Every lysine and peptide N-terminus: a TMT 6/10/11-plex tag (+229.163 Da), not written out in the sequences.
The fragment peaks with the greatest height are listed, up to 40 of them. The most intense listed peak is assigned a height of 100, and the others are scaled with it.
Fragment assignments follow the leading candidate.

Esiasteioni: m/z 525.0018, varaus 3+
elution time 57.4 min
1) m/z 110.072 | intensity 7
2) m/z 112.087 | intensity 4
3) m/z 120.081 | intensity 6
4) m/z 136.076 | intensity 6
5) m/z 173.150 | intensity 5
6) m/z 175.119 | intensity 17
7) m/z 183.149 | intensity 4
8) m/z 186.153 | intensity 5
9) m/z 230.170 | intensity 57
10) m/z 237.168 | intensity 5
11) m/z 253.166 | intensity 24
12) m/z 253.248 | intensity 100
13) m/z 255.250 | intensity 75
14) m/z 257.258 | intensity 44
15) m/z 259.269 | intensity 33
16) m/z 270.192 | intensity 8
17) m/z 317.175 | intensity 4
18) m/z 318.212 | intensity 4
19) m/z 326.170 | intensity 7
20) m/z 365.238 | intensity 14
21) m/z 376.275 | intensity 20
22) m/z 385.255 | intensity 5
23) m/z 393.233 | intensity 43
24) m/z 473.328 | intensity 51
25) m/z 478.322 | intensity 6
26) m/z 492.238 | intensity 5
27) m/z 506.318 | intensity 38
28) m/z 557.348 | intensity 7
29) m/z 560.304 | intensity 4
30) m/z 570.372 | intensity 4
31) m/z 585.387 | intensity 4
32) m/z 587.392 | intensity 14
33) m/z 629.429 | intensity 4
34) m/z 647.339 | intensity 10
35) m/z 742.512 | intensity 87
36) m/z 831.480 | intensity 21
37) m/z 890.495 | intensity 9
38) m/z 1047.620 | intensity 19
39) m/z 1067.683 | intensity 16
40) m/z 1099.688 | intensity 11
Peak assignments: 376.28: y1+, 473.33: y2+, 237.17: y2++, 629.43: y3+, 742.51: y4+, 1067.68: y7+, 393.23: b1+, 506.32: b2+, 831.48: b5+, 365.24: a1+, 478.32: a2+, 326.17: PLD internal, 112.09: imm. R-NH3, 136.08: imm. Y, 230.17: whole tag
First choice: YLPLDLRPK
Conf.: 99%
Modified residues: only the fixed ones | Error: +2.0 ppm | Bonds covered: 6 of 8 | Measured neutral mass: 1571.984 Da

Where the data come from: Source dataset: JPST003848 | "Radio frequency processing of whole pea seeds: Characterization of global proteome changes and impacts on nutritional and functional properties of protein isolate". The material is from Lathyrus oleraceus subsp. oleraceus. Sample details: material: seed protein isolate. Peptides were generated by digestion with trypsin. Instrument | Q Exactive.